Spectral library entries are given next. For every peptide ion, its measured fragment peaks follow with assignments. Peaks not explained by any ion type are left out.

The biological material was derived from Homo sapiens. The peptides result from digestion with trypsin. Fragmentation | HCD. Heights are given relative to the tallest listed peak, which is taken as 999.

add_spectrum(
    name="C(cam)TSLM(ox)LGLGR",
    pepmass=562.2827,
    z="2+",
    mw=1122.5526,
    msms=[
    (104.054, 168, "imm M"),
    (133.043, 304, "a1"),
    (175.119, 254, "y1"),
    (201.123, 174, "SL internal"),
    (232.140, 711, "y2"),
    (234.091, 569, "a2"),
    (244.073, 149, "b2-H2O"),
    (262.086, 497, "b2"),
    (331.107, 353, "b3-H2O"),
    (349.118, 176, "b3"),
    (402.246, 736, "y4"),
    (515.330, 613, "y5"),
    (553.279, 293, "precursor-H2O++"),
    (598.367, 296, "y6-CH4SO"),
    (662.365, 623, "y6"),
    (711.454, 187, "y7-CH4SO"),
    (775.451, 346, "y7"),
    (862.487, 999, "y8"),
    (963.527, 141, "y9")
]
)
Conf.: confident

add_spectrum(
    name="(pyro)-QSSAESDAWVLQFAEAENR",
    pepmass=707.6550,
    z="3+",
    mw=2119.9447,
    msms=[
    (120.081, 229, "imm F"),
    (159.091, 260, "imm W"),
    (201.086, 173, "AE internal"),
    (242.149, 62, "LQ internal"),
    (258.123, 54, "AW internal"),
    (268.091, 132, "b3-H2O"),
    (286.102, 224, "b3"),
    (288.118, 120, "SAE internal"),
    (289.160, 162, "y2"),
    (329.147, 221, "a4"),
    (339.128, 323, "b4-H2O"),
    (357.138, 360, "b4"),
    (373.150, 53, "DAW internal"),
    (403.144, 55, "AESD internal"),
    (418.201, 179, "y3"),
    (460.180, 150, "SDAW internal"),
    (473.720, 66, "y8-H2O++"),
    (486.182, 290, "b5"),
    (489.241, 427, "y4"),
    (618.283, 514, "y5"),
    (688.243, 65, "b7"),
    (689.320, 875, "y6"),
    (741.264, 58, "b8-H2O"),
    (759.276, 343, "b8"),
    (819.359, 54, "y7-NH3"),
    (836.387, 999, "y7"),
    (945.351, 174, "b9"),
    (947.426, 142, "y8-NH3"),
    (964.446, 676, "y8"),
    (1044.423, 55, "b10"),
    (1077.526, 669, "y9"),
    (1176.592, 192, "y10")
]
)
Conf.: confident